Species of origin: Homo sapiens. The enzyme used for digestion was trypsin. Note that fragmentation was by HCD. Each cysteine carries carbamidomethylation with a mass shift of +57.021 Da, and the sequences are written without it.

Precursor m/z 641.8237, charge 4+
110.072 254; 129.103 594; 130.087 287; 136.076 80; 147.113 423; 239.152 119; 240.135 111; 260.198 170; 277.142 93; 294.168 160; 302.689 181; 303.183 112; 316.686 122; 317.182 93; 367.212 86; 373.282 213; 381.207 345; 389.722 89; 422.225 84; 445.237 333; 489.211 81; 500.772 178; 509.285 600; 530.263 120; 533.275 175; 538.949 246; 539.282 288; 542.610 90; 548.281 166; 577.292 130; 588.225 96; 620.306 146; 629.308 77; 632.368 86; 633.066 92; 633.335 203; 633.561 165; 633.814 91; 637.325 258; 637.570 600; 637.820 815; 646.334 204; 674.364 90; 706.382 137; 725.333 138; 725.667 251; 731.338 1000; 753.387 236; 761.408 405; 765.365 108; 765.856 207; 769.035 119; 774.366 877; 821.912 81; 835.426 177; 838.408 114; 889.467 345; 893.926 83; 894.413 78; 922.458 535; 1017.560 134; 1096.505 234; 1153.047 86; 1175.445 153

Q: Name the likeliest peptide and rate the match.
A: HRQPLQ[+0.9840]QKPYNNHSEMSDLLK (near certain)

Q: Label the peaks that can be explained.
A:
mz,ion
147.113,y1
260.198,y2
373.282,y3
706.382,y6
835.426,y7
922.458,y8
530.263,y9^2+
774.366,y13^2+
838.408,y14^2+
294.168,b2
422.225,b3
632.368,b5
316.686,b5^2+
761.408,b6
381.207,b6^2+
889.467,b7
445.237,b7^2+
1017.560,b8
509.285,b8^2+
753.387,b12^2+
821.912,b13^2+
548.281,b13^3+
577.292,b14^3+
620.306,b15^3+
1096.505,b18^2+
731.338,b18^3+
1153.047,b19^2+
769.035,b19^3+
129.103,y1-18
130.087,y1-17
765.365,y13-18^2+
765.856,y13-17^2+
893.926,y15-17^2+
277.142,b2-17
500.772,b8-17^2+
637.325,precursor-18^4+
637.570,precursor-17^4+
489.211,int PYNN
110.072,H immonium
136.076,Y immonium
637.820,precursor-17^4+ 13C

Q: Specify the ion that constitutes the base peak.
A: m/z 731.338: b18^3+, the first 18 residues (HRQPLQQKPYNNHSEMSD), charge 3+.

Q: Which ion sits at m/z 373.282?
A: At m/z 373.282 the ion is y3, which denotes the last 3 residues (LLK), charge 1+.